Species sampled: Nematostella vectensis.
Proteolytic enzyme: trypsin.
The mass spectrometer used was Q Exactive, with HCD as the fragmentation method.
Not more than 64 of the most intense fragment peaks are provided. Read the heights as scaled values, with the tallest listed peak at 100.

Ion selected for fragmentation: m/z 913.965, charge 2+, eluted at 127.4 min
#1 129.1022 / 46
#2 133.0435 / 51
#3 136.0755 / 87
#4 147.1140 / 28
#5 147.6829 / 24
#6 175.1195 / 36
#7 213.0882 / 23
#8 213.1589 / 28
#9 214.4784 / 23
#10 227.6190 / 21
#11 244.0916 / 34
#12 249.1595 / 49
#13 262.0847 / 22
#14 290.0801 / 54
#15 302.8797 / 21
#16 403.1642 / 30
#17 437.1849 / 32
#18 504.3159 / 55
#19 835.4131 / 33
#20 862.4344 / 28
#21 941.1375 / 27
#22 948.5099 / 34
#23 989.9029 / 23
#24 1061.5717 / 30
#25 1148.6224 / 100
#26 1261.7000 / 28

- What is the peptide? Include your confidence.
  YLC(cam)EISLLDSEPFLK (prob. 0.99)

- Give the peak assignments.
  1148.6224 y10, 136.0755 imm Y, 504.3159 y4, 290.0801 internal C(cam)E, 133.0435 imm C(cam), 249.1595 a2, 129.1022 y1-H2O, 948.5099 y8, 835.4131 y7, 437.1849 b3, 403.1642 internal LC(cam)E, 1061.5717 y9, 1261.7000 y11, 147.1140 y1, 262.0847 internal C(cam)E-CO

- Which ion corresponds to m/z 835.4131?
  Identity of m/z 835.4131: y7 - the last 7 residues (DSEPFLK), charge 1+.

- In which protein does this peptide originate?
  Cyclin-A2 (NEMVEDRAFT_v1g188880, A7SEI5), residues 201 to 215.

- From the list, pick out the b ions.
  b3.

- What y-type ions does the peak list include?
  y1, y4, y7, y8, y9, y10 and y11.